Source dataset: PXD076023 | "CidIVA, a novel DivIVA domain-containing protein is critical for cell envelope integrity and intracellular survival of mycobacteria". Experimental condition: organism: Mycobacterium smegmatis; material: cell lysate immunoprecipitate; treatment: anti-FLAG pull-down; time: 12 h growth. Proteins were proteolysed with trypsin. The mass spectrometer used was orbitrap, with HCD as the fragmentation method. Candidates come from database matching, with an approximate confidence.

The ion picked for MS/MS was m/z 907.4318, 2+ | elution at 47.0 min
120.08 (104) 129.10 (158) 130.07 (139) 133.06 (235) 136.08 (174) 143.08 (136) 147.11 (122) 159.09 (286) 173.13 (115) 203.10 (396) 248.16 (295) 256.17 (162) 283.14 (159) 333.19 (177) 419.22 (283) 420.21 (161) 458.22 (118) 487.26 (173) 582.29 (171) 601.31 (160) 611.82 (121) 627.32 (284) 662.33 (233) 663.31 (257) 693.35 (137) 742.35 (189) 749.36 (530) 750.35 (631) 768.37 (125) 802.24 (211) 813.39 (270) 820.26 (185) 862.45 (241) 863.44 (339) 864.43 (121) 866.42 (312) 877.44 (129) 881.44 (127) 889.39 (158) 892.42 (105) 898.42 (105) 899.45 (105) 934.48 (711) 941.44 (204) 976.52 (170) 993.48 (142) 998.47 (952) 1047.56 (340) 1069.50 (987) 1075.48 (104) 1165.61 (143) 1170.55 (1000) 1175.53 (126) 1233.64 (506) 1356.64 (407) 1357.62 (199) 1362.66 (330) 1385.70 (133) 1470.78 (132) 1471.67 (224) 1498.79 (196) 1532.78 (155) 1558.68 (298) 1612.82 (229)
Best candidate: AALSDWTAGQADFFGTR - 0.99
Modified residues: none | Calculated monoisotopic mass: 1812.8431 Da | Error: +3.3 ppm | Share of listed intensity explained: 36% | Bond coverage: 12 of 16
Explained peaks: y3 333.19, y5 627.32, y6 742.35, y7 813.39, y8 941.44, y9 998.47, y10 1069.50, y11 1170.55, y12 1356.64, y13 1471.67, y14 1558.68, b2 143.08, b3 256.17, b5 458.22, parent-H2O^2+ 898.42, Imm-F 120.08, Imm-W 159.09